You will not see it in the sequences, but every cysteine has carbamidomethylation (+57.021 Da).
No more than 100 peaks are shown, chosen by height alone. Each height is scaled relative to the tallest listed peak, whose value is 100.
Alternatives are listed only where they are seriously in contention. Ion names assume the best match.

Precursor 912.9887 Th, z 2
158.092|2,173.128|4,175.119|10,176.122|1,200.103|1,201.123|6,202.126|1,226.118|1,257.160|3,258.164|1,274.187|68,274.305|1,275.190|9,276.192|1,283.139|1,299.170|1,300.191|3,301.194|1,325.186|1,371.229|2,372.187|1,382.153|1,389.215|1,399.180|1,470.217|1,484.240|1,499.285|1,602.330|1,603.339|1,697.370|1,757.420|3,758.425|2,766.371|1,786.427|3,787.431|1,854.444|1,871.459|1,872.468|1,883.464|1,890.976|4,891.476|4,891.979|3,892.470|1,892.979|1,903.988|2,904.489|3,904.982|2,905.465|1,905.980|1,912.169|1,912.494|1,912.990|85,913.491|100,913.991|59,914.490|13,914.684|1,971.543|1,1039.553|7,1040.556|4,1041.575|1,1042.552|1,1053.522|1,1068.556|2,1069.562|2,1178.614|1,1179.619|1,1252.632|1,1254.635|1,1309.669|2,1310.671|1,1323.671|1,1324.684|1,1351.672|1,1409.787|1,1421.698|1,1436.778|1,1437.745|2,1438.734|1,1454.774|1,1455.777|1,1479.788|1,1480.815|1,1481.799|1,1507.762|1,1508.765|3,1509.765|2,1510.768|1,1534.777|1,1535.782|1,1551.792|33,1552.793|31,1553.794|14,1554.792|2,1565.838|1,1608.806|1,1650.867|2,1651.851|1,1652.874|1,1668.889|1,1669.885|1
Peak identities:
p²⁺ isotope	913.491
p²⁺	912.990
y2	274.187
p²⁺ 2nd isotope	913.991
b15	1551.792
b15 isotope	1552.793
b15 2nd isotope	1553.794
p²⁺ 3rd isotope	914.490
y1	175.119
y2 isotope	275.190
y10	1039.553
b2	201.123
a2	173.128
y10 isotope	1040.556
b7	786.427
b3	300.191
y7	757.420
y2-NH3	257.160
p-NH3²⁺	904.489
y14-NH3	1508.765
b10	1068.556
b15 3rd isotope	1554.792
y13-NH3	1437.745
b10 isotope	1069.562
b16	1650.867
y14-NH3 isotope	1509.765
y1-NH3	158.092
b4	371.229
y12-NH3	1309.669
p-H2O²⁺	903.988
y7 isotope	758.425
y14-H2O	1507.762
internal VAQ	299.170
y12-NH3 isotope	1310.671
y11-NH3	1178.614
internal AQ	200.103
y3	389.215
b7 isotope	787.431
y11-NH3 isotope	1179.619
internal PSALD	484.240
y14-NH3 2nd isotope	1510.768
b15-NH3	1534.777
b12	1252.632
b5	499.285
internal PAN	283.139
y3-NH3	372.187
b13	1323.671
b14	1436.778
y2 2nd isotope	276.192
y8	871.459
b15-NH3 isotope	1535.782
b13 isotope	1324.684
y8-NH3	854.444
y2-NH3 isotope	258.164
b2 isotope	202.126
y8 isotope	872.468
b3 isotope	301.194
y1 isotope	176.122
Possible sequences: {"TVVAQMRPANPSALDVR": 0.99}
Intensity explained: 93% | Bond coverage: 12 of 16 | Organism: Ruegeria pomeroyi | Residues the ladder does not order: T1-V2, M6-R7, P8-A9, P11-S12

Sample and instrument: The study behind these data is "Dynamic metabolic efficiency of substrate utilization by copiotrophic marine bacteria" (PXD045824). Species listed for the study: Alteromonas macleodii and Ruegeria pomeroyi DSS-3. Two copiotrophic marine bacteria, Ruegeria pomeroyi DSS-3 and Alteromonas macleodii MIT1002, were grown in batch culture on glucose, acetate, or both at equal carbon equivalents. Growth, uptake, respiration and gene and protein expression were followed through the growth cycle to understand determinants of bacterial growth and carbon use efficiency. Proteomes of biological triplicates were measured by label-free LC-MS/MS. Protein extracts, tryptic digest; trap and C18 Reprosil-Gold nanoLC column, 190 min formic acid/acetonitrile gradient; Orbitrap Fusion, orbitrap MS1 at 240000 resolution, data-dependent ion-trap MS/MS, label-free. Sample details: strain: DSS-3; material: cells; medium: acetate. Peptides were produced with trypsin as the protease. MS used: Orbitrap Fusion.